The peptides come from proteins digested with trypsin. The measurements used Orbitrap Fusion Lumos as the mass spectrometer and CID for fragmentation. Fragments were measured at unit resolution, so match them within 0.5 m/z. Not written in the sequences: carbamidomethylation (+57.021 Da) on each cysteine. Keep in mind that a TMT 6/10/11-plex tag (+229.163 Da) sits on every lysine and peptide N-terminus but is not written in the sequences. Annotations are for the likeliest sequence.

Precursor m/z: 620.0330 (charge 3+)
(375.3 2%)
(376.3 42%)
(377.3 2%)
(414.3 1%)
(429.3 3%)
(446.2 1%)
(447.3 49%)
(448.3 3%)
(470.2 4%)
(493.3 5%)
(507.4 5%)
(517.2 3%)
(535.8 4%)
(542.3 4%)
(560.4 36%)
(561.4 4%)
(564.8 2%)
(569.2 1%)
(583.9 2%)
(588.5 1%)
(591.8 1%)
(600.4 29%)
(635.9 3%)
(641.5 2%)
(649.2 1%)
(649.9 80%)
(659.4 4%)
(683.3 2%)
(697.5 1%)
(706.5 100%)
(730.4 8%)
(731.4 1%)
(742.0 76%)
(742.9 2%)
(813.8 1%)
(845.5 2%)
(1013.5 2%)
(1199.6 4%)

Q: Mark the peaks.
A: 376.3 (y1), 377.3 (y1 isotope), 429.3 (y2-H2O), 447.3 (y2), 448.3 (y2 isotope), 517.2 (b3), 535.8 (b8(2+)), 542.3 (y3-H2O), 560.4 (y3), 561.4 (y3 isotope), 600.4 (b9(2+)), 649.9 (b10(2+)), 659.4 (y4), 706.5 (b11(2+)), 730.4 (b5), 731.4 (b5 isotope), 742.0 (b12(2+)), 845.5 (y6), 1013.5 (b7), 1199.6 (b9)

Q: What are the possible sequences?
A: STVVNPWGEVLAK
Assignment confidence: 0.99

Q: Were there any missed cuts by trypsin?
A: The peptide contains none.

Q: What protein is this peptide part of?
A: Omega-amidase NIT2 (NIT2, Q9NQR4), residues 222 to 234.

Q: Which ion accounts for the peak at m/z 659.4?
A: The annotation at m/z 659.4 is y4, which stands for the last 4 residues (VLAK), charge 1+.